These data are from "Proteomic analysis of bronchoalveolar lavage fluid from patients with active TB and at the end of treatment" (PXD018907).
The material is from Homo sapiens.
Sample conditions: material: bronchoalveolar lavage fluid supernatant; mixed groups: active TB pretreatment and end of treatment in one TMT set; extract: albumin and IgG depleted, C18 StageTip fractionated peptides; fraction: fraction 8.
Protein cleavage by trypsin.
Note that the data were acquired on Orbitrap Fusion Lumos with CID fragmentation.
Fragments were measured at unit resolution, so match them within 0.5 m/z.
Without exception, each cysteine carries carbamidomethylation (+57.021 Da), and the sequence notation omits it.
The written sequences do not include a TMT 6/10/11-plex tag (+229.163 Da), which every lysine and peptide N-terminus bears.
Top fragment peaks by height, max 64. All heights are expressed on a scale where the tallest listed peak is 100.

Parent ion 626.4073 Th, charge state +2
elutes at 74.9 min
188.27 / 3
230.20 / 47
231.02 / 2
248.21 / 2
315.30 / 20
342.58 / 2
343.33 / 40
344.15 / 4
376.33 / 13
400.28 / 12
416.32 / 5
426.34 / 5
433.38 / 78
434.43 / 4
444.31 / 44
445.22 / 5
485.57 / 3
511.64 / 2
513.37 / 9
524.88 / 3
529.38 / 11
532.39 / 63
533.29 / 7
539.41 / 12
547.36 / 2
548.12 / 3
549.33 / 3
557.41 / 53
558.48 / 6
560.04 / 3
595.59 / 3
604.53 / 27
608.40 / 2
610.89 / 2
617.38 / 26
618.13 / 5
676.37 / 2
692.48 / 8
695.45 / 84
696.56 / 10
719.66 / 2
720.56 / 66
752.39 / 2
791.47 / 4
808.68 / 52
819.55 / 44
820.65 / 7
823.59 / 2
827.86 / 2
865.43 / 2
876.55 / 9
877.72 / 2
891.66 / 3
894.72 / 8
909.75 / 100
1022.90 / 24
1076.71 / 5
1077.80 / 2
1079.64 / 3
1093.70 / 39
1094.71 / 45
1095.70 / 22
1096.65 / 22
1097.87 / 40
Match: LTLYVGK (prob. 0.99)
Formula: C54[13C]8H104N10[15N]2O14
Precursor error: -0.3 ppm
Explained intensity: 68%
Cleavages seen: 6 of 6
Measured neutral mass: 1250.800 Da
Peaks accounted for: 315.30 (a(1)) | 343.33 (b(1)) | 376.33 (y(1)) | 426.34 (b(2)-H2O) | 433.38 (y(2)) | 434.43 (y(2) 13C) | 444.31 (b(2)) | 445.22 (b(2) 13C) | 529.38 (a(3)) | 532.39 (y(3)) | 533.29 (y(3) 13C) | 539.41 (b(3)-H2O) | 557.41 (b(3)) | 558.48 (b(3) 13C) | 617.38 (parent-H2O^2) | 692.48 (a(4)) | 695.45 (y(4)) | 696.56 (y(4) 13C) | 720.56 (b(4)) | 808.68 (y(5)) | 819.55 (b(5)) | 820.65 (b(5) 13C) | 876.55 (b(6)) | 877.72 (b(6) 13C) | 891.66 (y(6)-H2O) | 909.75 (y(6))